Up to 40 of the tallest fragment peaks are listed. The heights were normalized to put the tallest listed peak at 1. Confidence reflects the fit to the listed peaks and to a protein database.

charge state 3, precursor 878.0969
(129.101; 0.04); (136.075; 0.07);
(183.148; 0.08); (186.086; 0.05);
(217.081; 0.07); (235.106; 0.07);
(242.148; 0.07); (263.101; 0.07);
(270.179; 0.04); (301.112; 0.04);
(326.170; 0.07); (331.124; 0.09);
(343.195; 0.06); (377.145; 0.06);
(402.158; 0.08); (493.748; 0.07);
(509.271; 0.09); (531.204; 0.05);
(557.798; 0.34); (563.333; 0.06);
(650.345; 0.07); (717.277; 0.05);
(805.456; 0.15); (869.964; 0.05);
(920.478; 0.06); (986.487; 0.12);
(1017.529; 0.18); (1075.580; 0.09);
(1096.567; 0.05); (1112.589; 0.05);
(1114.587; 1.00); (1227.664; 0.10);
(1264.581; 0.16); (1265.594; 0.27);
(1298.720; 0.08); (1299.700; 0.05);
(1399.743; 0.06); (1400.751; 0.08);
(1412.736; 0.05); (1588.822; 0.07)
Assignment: TDNAEWSIQGMTALPPDIERPYK, 0.99
PTMs: none
Calculated monoisotopic mass: 2631.2639 Da
Intensity explained: 67%
Cleavages seen: 13 of 22
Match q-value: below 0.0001
Assigned peaks: 129.101 is y1-H2O, 136.075 is imm(Y), 186.086 is int. NA, 217.081 is b2, 242.148 is int. IQ, 301.112 is int. DNA, 326.170 is int. PDI, 331.124 is b3, 402.158 is b4, 509.271 is y8++, 531.204 is b5, 557.798 is y9++, 563.333 is y4, 717.277 is b6, 805.456 is y6, 920.478 is y7, 1017.529 is y8, 1096.567 is y9-H2O, 1114.587 is y9, 1227.664 is y10, 1298.720 is y11, 1399.743 is y12, 1400.751 is y12 iso1

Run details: The protein sample was treated with trypsin for digestion. The mass spectrometer used was Orbitrap Fusion Lumos, with HCD as the fragmentation method.